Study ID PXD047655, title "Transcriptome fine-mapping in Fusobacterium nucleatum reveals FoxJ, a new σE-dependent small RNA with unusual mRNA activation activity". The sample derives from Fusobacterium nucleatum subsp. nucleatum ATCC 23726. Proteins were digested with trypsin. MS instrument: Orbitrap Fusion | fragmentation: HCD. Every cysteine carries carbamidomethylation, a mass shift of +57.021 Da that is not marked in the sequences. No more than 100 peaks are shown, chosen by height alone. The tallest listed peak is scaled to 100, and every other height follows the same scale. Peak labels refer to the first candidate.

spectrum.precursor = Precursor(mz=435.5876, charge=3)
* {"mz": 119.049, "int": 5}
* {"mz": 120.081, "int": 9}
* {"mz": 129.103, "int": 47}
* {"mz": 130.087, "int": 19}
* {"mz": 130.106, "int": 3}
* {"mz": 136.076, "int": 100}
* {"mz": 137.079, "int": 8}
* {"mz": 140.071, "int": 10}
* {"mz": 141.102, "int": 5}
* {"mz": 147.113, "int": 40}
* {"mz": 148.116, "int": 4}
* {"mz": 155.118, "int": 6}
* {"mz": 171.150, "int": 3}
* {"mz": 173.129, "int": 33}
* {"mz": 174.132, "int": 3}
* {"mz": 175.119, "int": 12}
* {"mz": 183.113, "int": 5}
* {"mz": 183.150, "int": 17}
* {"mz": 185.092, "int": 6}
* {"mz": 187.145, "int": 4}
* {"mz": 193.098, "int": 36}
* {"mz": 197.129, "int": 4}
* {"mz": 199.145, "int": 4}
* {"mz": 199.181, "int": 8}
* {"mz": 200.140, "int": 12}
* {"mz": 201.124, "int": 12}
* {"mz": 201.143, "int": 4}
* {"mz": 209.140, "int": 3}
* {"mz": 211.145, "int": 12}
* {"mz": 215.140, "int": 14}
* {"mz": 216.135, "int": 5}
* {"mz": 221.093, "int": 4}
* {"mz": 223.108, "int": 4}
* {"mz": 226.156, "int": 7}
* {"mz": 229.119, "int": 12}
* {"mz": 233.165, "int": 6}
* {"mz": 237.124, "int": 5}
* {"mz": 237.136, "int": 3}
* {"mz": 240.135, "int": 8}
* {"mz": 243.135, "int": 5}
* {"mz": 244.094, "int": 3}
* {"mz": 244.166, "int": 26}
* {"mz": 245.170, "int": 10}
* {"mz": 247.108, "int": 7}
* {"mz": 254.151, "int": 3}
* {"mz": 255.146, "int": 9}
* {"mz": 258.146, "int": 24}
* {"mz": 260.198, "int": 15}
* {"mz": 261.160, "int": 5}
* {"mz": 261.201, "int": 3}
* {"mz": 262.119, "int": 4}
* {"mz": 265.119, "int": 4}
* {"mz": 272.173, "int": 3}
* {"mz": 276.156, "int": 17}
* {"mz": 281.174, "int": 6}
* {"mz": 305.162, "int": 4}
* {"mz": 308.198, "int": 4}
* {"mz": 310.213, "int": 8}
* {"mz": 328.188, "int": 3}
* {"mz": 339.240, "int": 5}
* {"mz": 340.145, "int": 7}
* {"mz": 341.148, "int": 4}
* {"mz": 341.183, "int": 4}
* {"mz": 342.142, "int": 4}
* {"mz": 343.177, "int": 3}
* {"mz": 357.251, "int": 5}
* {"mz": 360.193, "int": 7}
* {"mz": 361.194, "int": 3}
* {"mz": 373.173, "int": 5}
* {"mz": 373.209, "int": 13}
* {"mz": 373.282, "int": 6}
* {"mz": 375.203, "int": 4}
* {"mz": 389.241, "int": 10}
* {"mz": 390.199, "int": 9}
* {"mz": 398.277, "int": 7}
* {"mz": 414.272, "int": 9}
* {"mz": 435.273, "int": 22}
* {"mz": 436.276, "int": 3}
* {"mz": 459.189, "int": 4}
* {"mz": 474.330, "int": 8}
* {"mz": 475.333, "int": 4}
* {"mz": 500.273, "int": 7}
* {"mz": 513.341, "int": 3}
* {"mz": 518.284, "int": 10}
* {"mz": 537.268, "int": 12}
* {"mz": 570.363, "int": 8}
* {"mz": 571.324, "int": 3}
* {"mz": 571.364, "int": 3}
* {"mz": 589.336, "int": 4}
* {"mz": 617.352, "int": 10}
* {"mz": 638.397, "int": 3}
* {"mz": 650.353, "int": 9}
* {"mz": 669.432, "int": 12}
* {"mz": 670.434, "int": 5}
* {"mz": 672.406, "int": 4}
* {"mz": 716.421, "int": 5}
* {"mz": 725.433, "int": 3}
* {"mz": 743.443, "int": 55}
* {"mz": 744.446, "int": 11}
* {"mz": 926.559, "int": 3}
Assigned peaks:
147.113,y1 +K
276.156,y2 +E
389.241,y3 +I
518.284,y4 +E
617.352,y5 +V
716.421,y6 +V
926.559,y8 +PI
589.336,b5
129.103,y1-H2O
130.087,y1-NH3
258.146,y2-H2O
500.273,y4-H2O
571.324,b5-H2O
223.108,a2
310.213,PIV internal
328.188,VVE internal
339.240,KPI internal
136.076,immonium Y
130.106,y1-H2O iso1
137.079,immonium Y iso1
148.116,y1 iso1
Rank 1: YSKPIVVEIEK, probability 0.99
Modifications: none
Matched intensity: 34%
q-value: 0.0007
From protein: Multifunctional fusion protein (msrB, D5RDT2)
Residues: 300-310
Organism: Fusobacterium nucleatum
Precursor neutral mass: 1303.741 Da